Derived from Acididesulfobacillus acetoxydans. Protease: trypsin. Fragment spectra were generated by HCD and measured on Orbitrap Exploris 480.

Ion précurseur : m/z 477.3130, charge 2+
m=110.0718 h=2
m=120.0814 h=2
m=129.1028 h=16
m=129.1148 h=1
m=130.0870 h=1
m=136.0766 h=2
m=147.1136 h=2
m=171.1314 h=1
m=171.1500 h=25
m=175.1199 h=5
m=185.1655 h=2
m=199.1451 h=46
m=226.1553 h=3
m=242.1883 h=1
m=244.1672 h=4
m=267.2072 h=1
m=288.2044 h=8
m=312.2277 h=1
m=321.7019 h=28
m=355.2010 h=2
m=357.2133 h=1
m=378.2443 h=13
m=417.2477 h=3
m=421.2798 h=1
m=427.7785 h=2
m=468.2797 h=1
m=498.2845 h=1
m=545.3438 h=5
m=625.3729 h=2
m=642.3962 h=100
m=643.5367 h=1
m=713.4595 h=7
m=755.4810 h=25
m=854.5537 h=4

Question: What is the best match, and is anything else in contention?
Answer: VVIPKEIR - near certain

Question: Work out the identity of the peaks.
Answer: 129.1148: imm. R, 171.1500: a2, 175.1199: y1, 199.1451: b2, 226.1553: internal PK, 288.2044: y2, 312.2277: b3, 321.7019: y5++, 355.2010: internal PKE, 378.2443: y6++, 417.2477: y3, 427.7785: y7++, 545.3438: y4, 625.3729: y5-NH3, 642.3962: y5, 755.4810: y6, 854.5537: y7

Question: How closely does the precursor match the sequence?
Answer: Referenced to the computed m/z of 477.3108, the error is +4.7 ppm.